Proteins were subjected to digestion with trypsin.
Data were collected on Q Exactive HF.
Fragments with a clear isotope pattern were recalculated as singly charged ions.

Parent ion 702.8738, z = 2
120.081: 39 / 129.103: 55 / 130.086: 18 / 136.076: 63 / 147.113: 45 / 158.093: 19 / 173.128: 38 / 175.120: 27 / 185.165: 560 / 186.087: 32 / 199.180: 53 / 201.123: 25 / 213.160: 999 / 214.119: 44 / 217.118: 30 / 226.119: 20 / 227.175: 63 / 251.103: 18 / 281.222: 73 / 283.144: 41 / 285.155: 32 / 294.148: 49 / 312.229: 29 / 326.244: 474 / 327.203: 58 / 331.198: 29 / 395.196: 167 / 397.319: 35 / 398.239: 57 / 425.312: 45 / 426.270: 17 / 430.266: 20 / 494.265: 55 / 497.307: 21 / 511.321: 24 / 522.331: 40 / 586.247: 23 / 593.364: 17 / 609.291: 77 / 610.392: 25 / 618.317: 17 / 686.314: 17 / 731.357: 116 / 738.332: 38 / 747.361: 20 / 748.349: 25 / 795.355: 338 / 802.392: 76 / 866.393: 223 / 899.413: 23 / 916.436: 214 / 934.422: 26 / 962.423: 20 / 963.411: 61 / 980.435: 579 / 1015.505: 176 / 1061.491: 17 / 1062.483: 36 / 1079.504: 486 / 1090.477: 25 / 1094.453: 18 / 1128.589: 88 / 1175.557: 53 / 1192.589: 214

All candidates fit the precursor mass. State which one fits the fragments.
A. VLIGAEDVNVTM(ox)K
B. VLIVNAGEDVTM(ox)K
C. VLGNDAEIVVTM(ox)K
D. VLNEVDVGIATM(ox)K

Select B (VLIVNAGEDVTM(ox)K). b and y ions that find a matching peak: 8 for A, 15 for B, 6 for C and 6 for D.

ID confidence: firm
Annotated peaks: 213.160 b(2), 980.435 y(9), 185.165 a(2), 1079.504 y(10), 326.244 b(3), 795.355 y(7), 866.393 y(8), 916.436 y(9)-CH4SO, 1192.589 y(11), 1015.505 y(10)-CH4SO, 395.196 y(3), 731.357 y(7)-CH4SO, 1128.589 y(11)-CH4SO, 609.291 y(5), 802.392 y(8)-CH4SO, 227.175 internal LI, 963.411 y(9)-NH3, 327.203 internal IVN, 398.239 internal IVNA, 129.103 y(1)-H2O, 494.265 y(4), 199.180 internal LI-CO, 1175.557 y(11)-NH3, 294.148 y(2), 425.312 b(4), 147.113 y(1), 214.119 internal VN, 522.331 b(5)-NH3, 738.332 y(6), 173.128 internal VT-CO, 1062.483 y(10)-NH3, 397.319 a(4), 285.155 internal VNA, 186.087 internal NA, 331.198 y(3)-CH4SO, 201.123 internal VT, 610.392 b(6), 962.423 y(9)-H2O, 430.266 y(4)-CH4SO, 158.093 internal NA-CO, 130.086 y(1)-NH3, 593.364 b(6)-NH3, 1061.491 y(10)-H2O